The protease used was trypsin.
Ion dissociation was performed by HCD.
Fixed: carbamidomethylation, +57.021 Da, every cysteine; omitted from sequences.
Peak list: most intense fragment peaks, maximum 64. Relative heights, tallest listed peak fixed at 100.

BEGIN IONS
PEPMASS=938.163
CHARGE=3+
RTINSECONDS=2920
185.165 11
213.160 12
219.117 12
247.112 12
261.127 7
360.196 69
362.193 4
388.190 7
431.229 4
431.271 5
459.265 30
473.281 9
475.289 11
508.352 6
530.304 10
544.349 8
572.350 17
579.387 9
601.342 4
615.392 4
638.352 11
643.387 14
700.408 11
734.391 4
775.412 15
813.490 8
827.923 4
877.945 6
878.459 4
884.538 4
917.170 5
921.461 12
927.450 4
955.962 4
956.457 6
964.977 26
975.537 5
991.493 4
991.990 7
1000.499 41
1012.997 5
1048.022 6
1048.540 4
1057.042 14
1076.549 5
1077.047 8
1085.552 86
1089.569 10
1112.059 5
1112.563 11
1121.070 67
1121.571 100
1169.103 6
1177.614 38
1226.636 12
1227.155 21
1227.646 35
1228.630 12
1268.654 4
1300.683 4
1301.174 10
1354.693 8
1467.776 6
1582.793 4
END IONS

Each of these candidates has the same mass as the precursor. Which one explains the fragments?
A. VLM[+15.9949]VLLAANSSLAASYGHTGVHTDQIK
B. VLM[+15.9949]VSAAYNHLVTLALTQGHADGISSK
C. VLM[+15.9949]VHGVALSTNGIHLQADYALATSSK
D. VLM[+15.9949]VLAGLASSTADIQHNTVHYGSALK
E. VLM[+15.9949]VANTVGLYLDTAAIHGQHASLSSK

VLM[+15.9949]VLAGLASSTADIQHNTVHYGSALK (D). Count the b and y ions that match: 8 for A, 6 for B, 6 for C, 27 for D and 7 for E.

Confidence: secure, 99%
Peak labels: a2 at 185.165, b2 at 213.160, internal M[+15.9949]V-CO at 219.117, internal M[+15.9949]V at 247.112, internal LM[+15.9949] at 261.127, b3 at 360.196, a4 at 431.271, b4 at 459.265, internal LM[+15.9949]VL at 473.281, y5 at 475.289, b5-CH4SO at 508.352, b5 at 572.350, b6-CH4SO at 579.387, a6 at 615.392, y6 at 638.352, b6 at 643.387, b7 at 700.408, y13^2 at 734.391, y7 at 775.412, b8 at 813.490, y16^2 at 877.945, b9 at 884.538, y17^2 at 921.461, y18^2 at 964.977, y9 at 975.537, y19-H2O^2 at 991.493, y19-NH3^2 at 991.990, y19^2 at 1000.499, y20^2 at 1057.042, y21-H2O^2 at 1076.549, y21-NH3^2 at 1077.047, y21^2 at 1085.552, y10 at 1089.569, y22-H2O^2 at 1112.059, y22-NH3^2 at 1112.563, y22^2 at 1121.070, y22^2 13C at 1121.571, y23-NH3^2 at 1169.103, y23^2 at 1177.614, y11 at 1226.636, y24^2 at 1227.155, y24^2 13C at 1227.646, y12 at 1354.693, y13 at 1467.776, y14 at 1582.793